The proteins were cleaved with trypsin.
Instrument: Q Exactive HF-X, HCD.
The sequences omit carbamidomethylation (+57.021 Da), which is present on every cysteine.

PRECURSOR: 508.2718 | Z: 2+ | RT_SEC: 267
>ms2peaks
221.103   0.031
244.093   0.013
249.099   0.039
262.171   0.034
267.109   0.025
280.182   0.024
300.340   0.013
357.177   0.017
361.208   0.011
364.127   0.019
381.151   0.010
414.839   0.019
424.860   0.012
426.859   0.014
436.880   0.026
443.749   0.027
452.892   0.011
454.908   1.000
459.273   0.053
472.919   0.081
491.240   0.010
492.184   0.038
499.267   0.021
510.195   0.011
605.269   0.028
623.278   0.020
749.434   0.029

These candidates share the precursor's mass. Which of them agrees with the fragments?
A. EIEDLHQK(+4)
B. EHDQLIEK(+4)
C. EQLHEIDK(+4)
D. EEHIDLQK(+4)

It's B: EHDQLIEK(+4).

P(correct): 0.99
Fragment matches:
  249.10 b2-18
  262.17 y2-18
  267.11 b2
  280.18 y2
  364.13 b3-18
  443.75 y7^2
  492.18 b4-18
  499.27 prec-18^2
  510.20 b4
  605.27 b5-18
  623.28 b5
  749.43 y6